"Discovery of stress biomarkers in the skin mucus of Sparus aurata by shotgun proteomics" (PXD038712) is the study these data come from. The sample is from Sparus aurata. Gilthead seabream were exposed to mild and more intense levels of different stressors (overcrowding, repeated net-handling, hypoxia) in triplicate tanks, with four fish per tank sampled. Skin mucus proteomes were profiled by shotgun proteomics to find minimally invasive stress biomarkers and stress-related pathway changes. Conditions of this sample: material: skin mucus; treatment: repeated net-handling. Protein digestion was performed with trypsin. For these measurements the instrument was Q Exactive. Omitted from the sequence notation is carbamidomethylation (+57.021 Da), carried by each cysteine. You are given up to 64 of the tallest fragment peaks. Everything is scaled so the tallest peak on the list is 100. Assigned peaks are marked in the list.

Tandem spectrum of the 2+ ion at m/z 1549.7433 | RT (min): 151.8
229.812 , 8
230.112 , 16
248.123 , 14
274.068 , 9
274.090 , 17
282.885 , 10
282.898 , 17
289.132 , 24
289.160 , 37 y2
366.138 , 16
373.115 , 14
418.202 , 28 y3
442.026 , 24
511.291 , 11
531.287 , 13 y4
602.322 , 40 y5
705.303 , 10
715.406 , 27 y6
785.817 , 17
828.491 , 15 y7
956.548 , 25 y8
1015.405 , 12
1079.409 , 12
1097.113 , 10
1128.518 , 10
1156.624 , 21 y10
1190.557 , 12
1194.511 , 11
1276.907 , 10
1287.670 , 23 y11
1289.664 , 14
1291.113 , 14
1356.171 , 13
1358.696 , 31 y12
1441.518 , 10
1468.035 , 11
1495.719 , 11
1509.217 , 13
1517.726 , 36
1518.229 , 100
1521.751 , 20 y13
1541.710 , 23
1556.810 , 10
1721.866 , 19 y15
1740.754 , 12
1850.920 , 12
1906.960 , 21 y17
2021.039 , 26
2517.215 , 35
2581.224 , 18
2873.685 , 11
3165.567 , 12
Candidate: MSTSKPNMSDLGQSLYAMAEQLIALENR
Confidence: strong
Molecular formula: C130H216N36O45S3; Precursor error: -5.2 ppm; Explained intensity: 32%; Backbone bonds with an ion: 13 of 27; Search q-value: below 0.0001; Protein: Complement C1q-like protein 4 (LOC115589657, A0A671W0R3); Position in protein: 1-28; Protein's organism: Sparus aurata; Precursor neutral mass: 3097.472 Da